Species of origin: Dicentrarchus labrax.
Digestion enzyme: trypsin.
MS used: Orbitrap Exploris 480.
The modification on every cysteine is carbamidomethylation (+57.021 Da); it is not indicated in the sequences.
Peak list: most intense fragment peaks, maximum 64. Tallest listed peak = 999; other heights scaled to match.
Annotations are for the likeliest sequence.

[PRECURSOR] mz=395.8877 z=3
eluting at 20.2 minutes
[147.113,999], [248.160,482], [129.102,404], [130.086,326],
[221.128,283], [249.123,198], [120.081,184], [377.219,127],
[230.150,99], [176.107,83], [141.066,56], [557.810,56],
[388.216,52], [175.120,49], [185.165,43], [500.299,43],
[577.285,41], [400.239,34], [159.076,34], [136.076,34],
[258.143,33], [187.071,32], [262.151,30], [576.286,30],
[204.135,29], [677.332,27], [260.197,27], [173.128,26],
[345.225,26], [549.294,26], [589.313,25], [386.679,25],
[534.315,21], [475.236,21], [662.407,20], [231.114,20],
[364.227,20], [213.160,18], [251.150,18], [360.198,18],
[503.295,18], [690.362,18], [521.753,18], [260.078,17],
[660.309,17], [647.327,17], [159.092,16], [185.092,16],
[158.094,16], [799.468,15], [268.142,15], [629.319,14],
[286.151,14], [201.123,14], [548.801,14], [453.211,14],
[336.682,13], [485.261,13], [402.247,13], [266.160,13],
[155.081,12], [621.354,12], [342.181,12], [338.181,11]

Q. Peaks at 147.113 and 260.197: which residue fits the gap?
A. Gap of 113.084 observed, consistent with residue mass 113.084 for leucine or isoleucine (L/I).

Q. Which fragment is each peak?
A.
y1 +K: 147.113
y2 +L: 260.197
y4 +HH: 534.315
y5 +K: 662.407
y6 +H: 799.468
y6++: 400.239
y8++ +SL: 500.299
y9++ +D: 557.810
b2 +AD: 187.071
y1-H2O: 129.102
y1-NH3: 130.086
y9-H2O++: 548.801
y9-NH3++: 549.294
a2: 159.076
internal SLH: 338.181
internal DSLH: 453.211

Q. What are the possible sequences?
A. ADSLHKHHLK
Conf.: 0.99
Also possible: none close

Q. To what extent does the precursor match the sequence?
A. The theoretical value, m/z 395.8878, yields a relative error of -0.1 ppm.

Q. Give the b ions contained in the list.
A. b2.